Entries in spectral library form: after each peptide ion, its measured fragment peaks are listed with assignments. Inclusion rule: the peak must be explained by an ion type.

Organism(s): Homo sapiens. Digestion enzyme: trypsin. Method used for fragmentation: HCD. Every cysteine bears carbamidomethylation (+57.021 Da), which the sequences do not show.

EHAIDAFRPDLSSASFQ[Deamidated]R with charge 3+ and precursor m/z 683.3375
```text
110.072  66 Imm-H
120.082  42 Imm-F
175.120  81 y1
209.105  36 internal HA
249.100  388 b2-H2O
267.110  342 b2
320.137  206 b3-H2O
338.148  190 b3
433.221  44 b4-H2O
451.234  31 b4
548.250  48 b5-H2O
632.823  34 y11^2
640.322  172 y17^3
677.334  240 prec-H2O^3
677.667  353 prec-NH3^3
706.356  52 y12^2
741.875  322 y13^2
783.369  32 y7
799.389  498 b15^2
855.931  487 y15^2
891.451  999 y16^2
896.452  128 y8
1108.533  90 y10
```
Chance of being right: 99%

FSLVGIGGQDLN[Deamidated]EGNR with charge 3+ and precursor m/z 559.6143
```text
201.123  100 internal SL
207.113  76 a2
217.097  63 b2-H2O
235.107  79 b2
243.109  87 internal GGQ
244.092  76 internal QD
330.181  342 b3-H2O
346.183  380 y3
348.192  127 b3
358.135  202 internal GGQD
475.226  430 y4
504.280  82 b5
572.243  62 y5-H2O
573.227  81 y5-NH3
590.253  999 y5
599.352  67 b6-H2O
617.367  66 b6
800.350  65 y7-H2O
818.363  330 y7
929.398  49 y8-NH3
974.491  78 b10
1060.463  192 y10
```
Chance of being right: 99%

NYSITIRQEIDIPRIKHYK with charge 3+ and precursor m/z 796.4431
```text
129.102  251 y1-H2O
130.086  102 y1-NH3
136.075  232 Imm-Y
147.112  206 y1
250.118  697 a2
278.112  280 b2
301.128  109 internal HY
310.175  487 y2
347.134  149 b3-H2O
447.234  202 y3
527.828  999 y8^2
790.439  514 prec-H2O^3
790.772  895 prec-NH3^3
941.563  144 y7
955.549  150 y15^2
971.047  285 b16^2
971.546  377 b16^2 iso1
1012.086  104 y16^2
1030.574  149 b17-H2O^2
1031.069  234 b17-NH3^2
1039.577  361 b17^2
1047.099  127 y17-NH3^2
1054.652  107 y8
1055.610  519 y17^2
1105.559  107 b9
1121.106  189 b18^2
1121.607  316 b18^2 iso1
1333.670  766 b11
```
Chance of being right: 99%